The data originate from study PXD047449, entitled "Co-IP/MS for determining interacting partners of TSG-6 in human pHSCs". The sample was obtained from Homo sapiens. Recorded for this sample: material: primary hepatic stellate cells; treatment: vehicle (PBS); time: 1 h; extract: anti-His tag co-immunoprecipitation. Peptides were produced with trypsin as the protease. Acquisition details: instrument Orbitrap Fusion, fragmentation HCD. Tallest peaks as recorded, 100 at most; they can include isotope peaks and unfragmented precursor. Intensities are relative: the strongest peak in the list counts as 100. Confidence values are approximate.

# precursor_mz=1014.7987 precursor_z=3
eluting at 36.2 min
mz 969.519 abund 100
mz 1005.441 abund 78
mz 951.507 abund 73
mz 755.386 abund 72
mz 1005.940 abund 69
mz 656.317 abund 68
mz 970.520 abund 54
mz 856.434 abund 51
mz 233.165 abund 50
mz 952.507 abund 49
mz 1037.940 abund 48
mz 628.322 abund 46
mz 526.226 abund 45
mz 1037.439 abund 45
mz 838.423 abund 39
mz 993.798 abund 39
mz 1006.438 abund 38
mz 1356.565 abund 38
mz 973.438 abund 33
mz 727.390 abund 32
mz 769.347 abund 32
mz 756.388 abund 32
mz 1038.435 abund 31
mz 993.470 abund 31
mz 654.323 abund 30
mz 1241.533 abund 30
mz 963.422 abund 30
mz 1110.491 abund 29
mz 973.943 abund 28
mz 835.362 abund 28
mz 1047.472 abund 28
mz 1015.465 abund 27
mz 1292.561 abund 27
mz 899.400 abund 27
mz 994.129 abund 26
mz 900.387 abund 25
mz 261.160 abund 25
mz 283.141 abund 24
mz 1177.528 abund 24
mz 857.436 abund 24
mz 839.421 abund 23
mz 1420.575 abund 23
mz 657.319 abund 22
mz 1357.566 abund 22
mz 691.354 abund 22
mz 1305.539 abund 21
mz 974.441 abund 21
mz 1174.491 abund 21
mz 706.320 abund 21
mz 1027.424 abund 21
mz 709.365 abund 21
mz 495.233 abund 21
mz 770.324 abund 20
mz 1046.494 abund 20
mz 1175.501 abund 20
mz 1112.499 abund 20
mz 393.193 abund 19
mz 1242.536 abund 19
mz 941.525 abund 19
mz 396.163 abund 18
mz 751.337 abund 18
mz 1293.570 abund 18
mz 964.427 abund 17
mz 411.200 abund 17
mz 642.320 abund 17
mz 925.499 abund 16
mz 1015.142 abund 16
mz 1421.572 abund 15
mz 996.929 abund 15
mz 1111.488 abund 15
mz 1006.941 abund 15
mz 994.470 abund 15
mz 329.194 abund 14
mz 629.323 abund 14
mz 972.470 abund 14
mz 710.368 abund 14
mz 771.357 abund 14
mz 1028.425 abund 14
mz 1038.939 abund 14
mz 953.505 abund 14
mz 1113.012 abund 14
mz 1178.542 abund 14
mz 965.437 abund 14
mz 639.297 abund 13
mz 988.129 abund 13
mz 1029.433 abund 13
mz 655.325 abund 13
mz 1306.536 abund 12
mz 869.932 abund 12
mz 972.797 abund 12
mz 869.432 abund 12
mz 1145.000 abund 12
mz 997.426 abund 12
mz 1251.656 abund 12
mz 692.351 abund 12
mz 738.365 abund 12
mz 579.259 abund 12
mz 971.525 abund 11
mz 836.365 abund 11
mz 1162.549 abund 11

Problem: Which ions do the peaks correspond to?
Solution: 393.193 = y3 +AM(ox)R; 770.324 = y6 +TM(ox)E; 1027.424 = y8 +QE; 1174.491 = y9 +F; 1305.539 = y10 +M; 1037.439 = y17 2+; 261.160 = b2 +FL; 656.317 = b6; 755.386 = b7 +V; 856.434 = b8 +T; 969.519 = b9 +I; 1251.656 = b12 +PGQ; 869.432 = b16 2+; 329.194 = y3-CH4SO; 706.320 = y6-CH4SO; 835.362 = y7-CH4SO; 963.422 = y8-CH4SO; 1110.491 = y9-CH4SO; 1241.533 = y10-CH4SO; 1356.565 = y11-CH4SO; 1005.441 = y17-CH4SO 2+; 639.297 = b6-NH3; 738.365 = b7-NH3; 838.423 = b8-H2O; 951.507 = b9-H2O; 233.165 = a2; 628.322 = a6; 727.390 = a7; 941.525 = a9; 993.470 = p-CH4SO 3+; 283.141 = internal-PGQ; 396.163 = internal-SNGH; 411.200 = internal-PGQQ; 526.226 = internal-PGQQD; 654.323 = internal-PGQQDK; 629.323 = a6 M+1; 655.325 = internal-PGQQDK M+1; 657.319 = b6 M+1; 756.388 = b7 M+1; 836.365 = y7-CH4SO M+1; 839.421 = b8-H2O M+1; 857.436 = b8 M+1; 869.932 = b16 2+ M+1; 952.507 = b9-H2O M+1; 953.505 = b9-H2O M+2; 964.427 = y8-CH4SO M+1; 965.437 = y8-CH4SO M+2; 970.520 = b9 M+1; 971.525 = b9 M+2; 993.798 = p-CH4SO 3+ M+1; 994.129 = p-CH4SO 3+ M+2; 994.470 = p-CH4SO 3+ M+3; 1005.940 = y17-CH4SO 2+ M+1; 1006.438 = y17-CH4SO 2+ M+2; 1006.941 = y17-CH4SO 2+ M+3; 1028.425 = y8 M+1; 1029.433 = y8 M+2; 1037.940 = y17 2+ M+1; 1038.435 = y17 2+ M+2; 1038.939 = y17 2+ M+3; 1111.488 = y9-CH4SO M+1; 1112.499 = y9-CH4SO M+2; 1175.501 = y9 M+1; 1242.536 = y10-CH4SO M+1; 1306.536 = y10 M+1; 1357.566 = y11-CH4SO M+1

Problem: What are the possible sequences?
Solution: FLSNGHVTIPGQQDKDMFQETM(ox)EAM(ox)R, secure, 99%

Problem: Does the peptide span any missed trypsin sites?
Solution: It contains 1, located after K15.

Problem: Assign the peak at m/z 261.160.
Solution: Assignment for m/z 261.160: b2, i.e. the first 2 residues (FL), charge 1+.

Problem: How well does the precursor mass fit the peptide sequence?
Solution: The error is +2.0 ppm, given a calculated m/z of 1014.7967.

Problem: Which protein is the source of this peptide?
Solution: Myosin-9 (MYH9, P35579), residues 302 to 327.